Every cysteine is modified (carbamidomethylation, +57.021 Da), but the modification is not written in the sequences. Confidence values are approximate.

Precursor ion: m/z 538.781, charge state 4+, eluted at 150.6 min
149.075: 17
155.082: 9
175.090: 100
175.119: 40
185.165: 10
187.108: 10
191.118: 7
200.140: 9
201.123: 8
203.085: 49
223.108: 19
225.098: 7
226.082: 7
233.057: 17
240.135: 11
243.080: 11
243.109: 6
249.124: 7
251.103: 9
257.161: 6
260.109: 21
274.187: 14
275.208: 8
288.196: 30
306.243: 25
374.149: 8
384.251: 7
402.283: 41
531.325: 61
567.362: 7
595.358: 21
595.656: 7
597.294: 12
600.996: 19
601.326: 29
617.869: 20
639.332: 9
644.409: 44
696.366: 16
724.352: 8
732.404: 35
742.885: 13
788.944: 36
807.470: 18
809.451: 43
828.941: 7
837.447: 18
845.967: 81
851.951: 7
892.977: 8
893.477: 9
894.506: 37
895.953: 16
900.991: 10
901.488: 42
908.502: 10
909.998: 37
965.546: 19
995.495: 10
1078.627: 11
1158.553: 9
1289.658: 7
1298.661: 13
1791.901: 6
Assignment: MAMQNLNDRLASYLEKVR
Conf.: 99%
Elemental formula: C91H154N28O28S2
Theoretical neutral mass: 2151.0929 Da
Source protein: Keratin, type I cytoskeletal 20 (KRT20, P35900)
Protein's organism: Homo sapiens
Order not fixed by the main ion series: M1-A2, N7-D8
Interpreted peaks:
y1 175.119
y2 274.187
y3 402.283
y4 531.325
y5 644.409
y6 807.470
y7 894.506
y8 965.546
y9 1078.627
y10++ 617.869
y12++ 732.404
y13++ 788.944
y14++ 845.967
y15++ 909.998
b2 203.085
y2-NH3 257.161
y14-NH3++ 837.447
y15-H2O++ 900.991
y15-NH3++ 901.488
a2 175.090
internal SY-CO 223.108
internal QN 243.109
internal SY 251.103
internal MQ 260.109
internal MQN 374.149

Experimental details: Taxonomy: Homo sapiens. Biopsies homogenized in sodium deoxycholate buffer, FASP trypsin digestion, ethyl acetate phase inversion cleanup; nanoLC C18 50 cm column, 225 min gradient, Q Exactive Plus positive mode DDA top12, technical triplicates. The sample: material: colon mucosa biopsy (sigmoid); clinical group: ulcerative colitis (non-inflamed tissue); method: nanoLC C18, Q Exactive Plus, positive DDA, label-free. Digestion: trypsin. Fragmentation mode: HCD.